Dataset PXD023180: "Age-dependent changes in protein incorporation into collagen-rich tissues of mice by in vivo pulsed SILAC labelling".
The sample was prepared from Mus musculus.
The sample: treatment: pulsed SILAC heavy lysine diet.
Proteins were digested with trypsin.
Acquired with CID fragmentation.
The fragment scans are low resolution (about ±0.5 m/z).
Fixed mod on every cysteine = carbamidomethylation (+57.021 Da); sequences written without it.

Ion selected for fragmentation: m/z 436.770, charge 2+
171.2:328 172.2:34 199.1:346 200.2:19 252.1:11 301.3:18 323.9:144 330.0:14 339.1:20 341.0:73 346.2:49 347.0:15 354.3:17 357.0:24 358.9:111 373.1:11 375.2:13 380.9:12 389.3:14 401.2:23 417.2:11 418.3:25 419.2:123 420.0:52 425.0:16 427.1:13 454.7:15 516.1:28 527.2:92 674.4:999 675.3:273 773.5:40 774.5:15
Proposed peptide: VVFGLFGK(+6)
Estimated confidence: secure
Chemical formula: C38[13C]6H67N9O9; Calculated monoisotopic mass: 871.5263 Da; Matched intensity: 74%; Cleavages seen: 4 of 7; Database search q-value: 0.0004; Species: Mus musculus; Precursor neutral mass: 871.525 Da
Identified fragments:
357.0  y_3
527.2  y_5
674.4  y_6
773.5  y_7
199.1  b_2
346.2  b_3
516.1  b_5
339.1  y_3-H2O
171.2  a_2
675.3  y_6 M+1
774.5  y_7 M+1